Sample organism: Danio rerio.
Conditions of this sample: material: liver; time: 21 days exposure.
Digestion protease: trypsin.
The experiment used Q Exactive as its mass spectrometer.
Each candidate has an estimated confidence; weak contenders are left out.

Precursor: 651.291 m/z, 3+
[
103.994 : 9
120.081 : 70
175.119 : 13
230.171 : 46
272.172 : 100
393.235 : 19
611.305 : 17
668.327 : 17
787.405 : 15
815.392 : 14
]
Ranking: {"[+229.1629]-YMSGFGNEFSSEDPR": 0.90}
Calculated monoisotopic mass: 1950.8621 Da
Share of listed intensity explained: 97%
Bonds covered: 6 of 14
Protein: Homogentisate 1,2-dioxygenase (hgd, Q6P2V4)
Residues: 6-20
Stretches of unproven order: M2-S3, G6-D13
Marked peaks:
[
103.994 : 9 <?>
120.081 : 70 <Imm-F>
175.119 : 13 <y1>
230.171 : 46 <intact tag>
272.172 : 100 <y2>
393.235 : 19 <b1>
611.305 : 17 <b3>
668.327 : 17 <b4>
787.405 : 15 <a5>
815.392 : 14 <b5>
]